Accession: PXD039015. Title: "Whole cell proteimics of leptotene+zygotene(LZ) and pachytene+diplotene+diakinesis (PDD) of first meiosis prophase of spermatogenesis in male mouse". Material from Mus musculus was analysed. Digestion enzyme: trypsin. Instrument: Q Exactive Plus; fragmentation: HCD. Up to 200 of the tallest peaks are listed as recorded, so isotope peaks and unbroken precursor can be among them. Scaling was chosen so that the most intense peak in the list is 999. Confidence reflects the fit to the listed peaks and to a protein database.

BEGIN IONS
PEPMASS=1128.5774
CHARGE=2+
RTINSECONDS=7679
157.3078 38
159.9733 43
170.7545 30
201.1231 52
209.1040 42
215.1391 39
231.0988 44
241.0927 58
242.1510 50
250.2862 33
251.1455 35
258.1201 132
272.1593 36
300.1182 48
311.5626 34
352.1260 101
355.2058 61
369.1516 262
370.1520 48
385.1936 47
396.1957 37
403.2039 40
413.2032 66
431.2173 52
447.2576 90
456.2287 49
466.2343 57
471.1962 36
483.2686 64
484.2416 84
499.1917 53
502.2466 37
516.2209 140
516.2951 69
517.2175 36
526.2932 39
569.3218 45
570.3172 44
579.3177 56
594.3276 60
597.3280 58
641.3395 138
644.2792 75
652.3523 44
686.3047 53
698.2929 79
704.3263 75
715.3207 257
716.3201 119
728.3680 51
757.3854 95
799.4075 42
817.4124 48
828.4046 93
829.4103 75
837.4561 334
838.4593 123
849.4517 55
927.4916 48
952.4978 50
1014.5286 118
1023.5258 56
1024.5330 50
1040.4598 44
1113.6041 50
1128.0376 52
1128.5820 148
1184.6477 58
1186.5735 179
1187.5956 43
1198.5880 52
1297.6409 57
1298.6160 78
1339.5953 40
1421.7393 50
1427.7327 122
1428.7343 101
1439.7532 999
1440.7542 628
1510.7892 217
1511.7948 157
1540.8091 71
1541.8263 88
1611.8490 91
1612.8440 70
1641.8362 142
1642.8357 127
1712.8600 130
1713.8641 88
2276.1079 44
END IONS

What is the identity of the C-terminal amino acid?
Lysine, i.e. K.

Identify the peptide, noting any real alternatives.
LTESLAMAPASAVSGLYFSNVK [very likely, 90%]

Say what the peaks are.
mz,ion
447.2576,y4
594.3276,y5 +F
757.3854,y6 +Y
927.4916,y8 +GL
1014.5286,y9 +S
1113.6041,y10 +V
1184.6477,y11 +A
1439.7532,y14 +PAS
1510.7892,y15 +A
1641.8362,y16 +M
1712.8600,y17 +A
215.1391,b2 +LT
431.2173,b4 +ES
817.4124,b8
1421.7393,y14-H2O
413.2032,b4-H2O
526.2932,b5-H2O
597.3280,b6-H2O
728.3680,b7-H2O
799.4075,b8-H2O
1128.5820,p++
272.1593,SLA internal
403.2039,SLAM internal
1440.7542,y14 iso1
1511.7948,y15 iso1
1642.8357,y16 iso1
1713.8641,y17 iso1